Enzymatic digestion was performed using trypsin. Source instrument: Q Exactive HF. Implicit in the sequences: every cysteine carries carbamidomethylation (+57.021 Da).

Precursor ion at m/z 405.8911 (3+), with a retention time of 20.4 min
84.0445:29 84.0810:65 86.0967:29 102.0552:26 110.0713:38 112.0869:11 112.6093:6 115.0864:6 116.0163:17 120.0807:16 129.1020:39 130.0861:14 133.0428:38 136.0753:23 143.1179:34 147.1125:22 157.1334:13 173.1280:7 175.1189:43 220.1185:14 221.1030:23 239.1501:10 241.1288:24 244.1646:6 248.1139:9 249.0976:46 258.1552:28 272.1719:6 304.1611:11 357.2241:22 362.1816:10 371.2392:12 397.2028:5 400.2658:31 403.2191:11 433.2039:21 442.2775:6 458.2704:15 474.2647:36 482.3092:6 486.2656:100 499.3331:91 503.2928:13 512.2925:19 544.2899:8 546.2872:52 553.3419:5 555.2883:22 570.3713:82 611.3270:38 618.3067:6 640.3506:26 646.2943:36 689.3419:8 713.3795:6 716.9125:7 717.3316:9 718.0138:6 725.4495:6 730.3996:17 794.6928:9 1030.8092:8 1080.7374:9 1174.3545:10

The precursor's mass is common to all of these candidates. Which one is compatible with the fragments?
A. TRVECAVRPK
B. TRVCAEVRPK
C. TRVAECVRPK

TRVECAVRPK, candidate A. The b and y ions that match come to 11 for A, 7 for B and 7 for C.

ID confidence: firm
Matched peaks: {"Imm-E-H2O": 84.0445, "Imm-K-NH3": 84.0810, "Imm-E": 102.0552, "Imm-R-NH3": 112.0869, "y1-H2O": 129.1020, "y1-NH3": 130.0861, "Imm-C(cam)": 133.0428, "y1": 147.1125, "b2-NH3": 241.1288, "y2": 244.1646, "b2": 258.1552, "b3": 357.2241, "y3": 400.2658, "a4": 458.2704, "y4-NH3": 482.3092, "b4": 486.2656, "y4": 499.3331, "y5-NH3": 553.3419, "y5": 570.3713, "b5": 646.2943, "a6": 689.3419, "y6-NH3": 713.3795, "b6": 717.3316, "y6": 730.3996}